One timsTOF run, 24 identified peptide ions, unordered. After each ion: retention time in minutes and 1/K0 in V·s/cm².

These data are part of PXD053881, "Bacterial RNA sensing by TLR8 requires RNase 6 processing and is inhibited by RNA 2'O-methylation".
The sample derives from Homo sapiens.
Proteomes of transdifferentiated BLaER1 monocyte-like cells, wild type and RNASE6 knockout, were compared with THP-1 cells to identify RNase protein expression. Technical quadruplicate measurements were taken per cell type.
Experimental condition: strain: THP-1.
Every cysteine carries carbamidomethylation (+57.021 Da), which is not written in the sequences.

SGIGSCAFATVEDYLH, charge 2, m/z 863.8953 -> 1/K0 1.089, RT 83.7 min
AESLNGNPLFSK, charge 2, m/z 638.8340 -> 1/K0 0.932, RT 46.5 min
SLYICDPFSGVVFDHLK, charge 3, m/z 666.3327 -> 1/K0 0.909, RT 85.5 min
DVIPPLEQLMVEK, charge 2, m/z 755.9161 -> 1/K0 1.039, RT 85.9 min
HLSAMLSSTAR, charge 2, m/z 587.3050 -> 1/K0 0.901, RT 18.5 min
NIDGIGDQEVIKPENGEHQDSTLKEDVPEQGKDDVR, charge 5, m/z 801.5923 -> 1/K0 1.022, RT 45.4 min
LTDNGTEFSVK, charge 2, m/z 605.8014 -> 1/K0 0.900, RT 30.0 min
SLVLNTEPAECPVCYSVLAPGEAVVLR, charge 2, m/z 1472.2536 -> 1/K0 1.438, RT 85.6 min
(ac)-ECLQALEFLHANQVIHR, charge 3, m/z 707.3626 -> 1/K0 0.923, RT 77.0 min
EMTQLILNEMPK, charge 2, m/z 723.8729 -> 1/K0 1.006, RT 73.6 min
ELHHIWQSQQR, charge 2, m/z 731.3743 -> 1/K0 0.988, RT 12.4 min
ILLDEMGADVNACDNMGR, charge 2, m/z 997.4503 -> 1/K0 1.136, RT 68.6 min
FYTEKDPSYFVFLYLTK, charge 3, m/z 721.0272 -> 1/K0 0.881, RT 87.6 min
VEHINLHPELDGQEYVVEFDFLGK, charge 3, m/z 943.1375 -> 1/K0 1.018, RT 83.8 min
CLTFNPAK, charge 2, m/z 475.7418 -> 1/K0 0.804, RT 27.2 min
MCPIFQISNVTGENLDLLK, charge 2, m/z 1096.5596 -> 1/K0 1.243, RT 88.0 min
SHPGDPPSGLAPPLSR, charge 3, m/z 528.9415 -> 1/K0 0.777, RT 36.0 min
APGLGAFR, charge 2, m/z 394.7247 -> 1/K0 0.753, RT 31.2 min
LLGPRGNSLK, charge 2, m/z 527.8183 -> 1/K0 0.900, RT 30.7 min
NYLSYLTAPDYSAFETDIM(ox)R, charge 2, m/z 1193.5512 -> 1/K0 1.269, RT 85.9 min
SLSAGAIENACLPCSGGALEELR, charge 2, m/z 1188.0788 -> 1/K0 1.258, RT 74.5 min
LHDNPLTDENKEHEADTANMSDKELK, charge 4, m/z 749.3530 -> 1/K0 0.962, RT 28.0 min
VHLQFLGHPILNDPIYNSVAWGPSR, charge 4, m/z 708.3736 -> 1/K0 0.839, RT 82.5 min
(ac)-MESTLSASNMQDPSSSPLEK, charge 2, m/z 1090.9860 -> 1/K0 1.284, RT 69.6 min